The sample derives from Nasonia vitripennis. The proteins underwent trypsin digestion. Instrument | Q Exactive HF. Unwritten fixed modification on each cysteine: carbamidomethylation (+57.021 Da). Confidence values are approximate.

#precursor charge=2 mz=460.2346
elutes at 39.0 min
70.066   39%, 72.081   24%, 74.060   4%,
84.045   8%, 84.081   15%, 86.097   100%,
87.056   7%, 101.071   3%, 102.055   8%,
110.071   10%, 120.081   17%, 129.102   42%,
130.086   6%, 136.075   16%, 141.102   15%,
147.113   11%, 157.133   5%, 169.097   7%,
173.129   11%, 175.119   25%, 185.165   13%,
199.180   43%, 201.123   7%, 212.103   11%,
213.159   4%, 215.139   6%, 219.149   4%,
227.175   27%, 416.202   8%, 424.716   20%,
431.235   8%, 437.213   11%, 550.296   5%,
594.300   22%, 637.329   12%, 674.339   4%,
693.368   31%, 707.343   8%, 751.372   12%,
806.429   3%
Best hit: APNSIFDR
Match confidence: almost certain, 99%
Modified residues: none
Precursor error: -1.4 ppm
Explained intensity: 48%
Backbone bonds with an ion: 6 of 7
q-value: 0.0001
Taxon: Nasonia vitripennis
Residues whose order the peaks leave open: F6-D7
Fragment matches: y1+ (175.119) | y3+ (437.213) | y4+ (550.296) | y5+ (637.329) | y6+ (751.372) | y7++ (424.716) | b2+ (169.097) | y7-NH3++ (416.202) | a2+ (141.102) | SI-CO internal (173.129) | SI internal (201.123) | PN internal (212.103) | immonium P (70.066) | immonium L/I (86.097) | immonium N (87.056) | immonium F (120.081)